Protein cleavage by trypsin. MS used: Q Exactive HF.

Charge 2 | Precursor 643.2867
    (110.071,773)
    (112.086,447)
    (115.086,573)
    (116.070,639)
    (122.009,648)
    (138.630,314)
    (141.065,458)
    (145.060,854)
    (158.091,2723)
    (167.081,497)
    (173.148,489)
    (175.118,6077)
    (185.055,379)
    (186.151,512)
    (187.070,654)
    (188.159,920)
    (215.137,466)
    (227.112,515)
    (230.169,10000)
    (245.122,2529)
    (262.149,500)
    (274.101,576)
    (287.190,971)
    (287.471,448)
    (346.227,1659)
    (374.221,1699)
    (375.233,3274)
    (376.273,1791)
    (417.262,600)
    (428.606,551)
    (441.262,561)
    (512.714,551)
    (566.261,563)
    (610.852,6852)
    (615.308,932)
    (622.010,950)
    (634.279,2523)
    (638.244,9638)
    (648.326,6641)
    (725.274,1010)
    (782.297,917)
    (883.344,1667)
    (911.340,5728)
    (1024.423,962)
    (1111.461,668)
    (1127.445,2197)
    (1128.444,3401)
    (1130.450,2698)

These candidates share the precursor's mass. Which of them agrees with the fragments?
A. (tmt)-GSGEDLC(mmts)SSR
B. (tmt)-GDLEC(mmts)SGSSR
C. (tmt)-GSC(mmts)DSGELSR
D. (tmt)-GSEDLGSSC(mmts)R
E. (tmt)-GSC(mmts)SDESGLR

C ((tmt)-GSC(mmts)DSGELSR).

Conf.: 99%
Fragment matches:
112.09 → imm(R-NH3)
145.06 → internal-SG
158.09 → y1-NH3
175.12 → y1
187.07 → internal-GE
230.17 → whole tag
245.12 → y2-NH3
262.15 → y2
274.10 → internal-SGE
287.19 → b1
346.23 → a2
374.22 → b2
375.23 → y3
634.28 → parent-H2O^2
638.24 → b4
648.33 → y6
725.27 → b5
782.30 → b6
883.34 → a7
911.34 → b7
1024.42 → b8
1111.46 → b9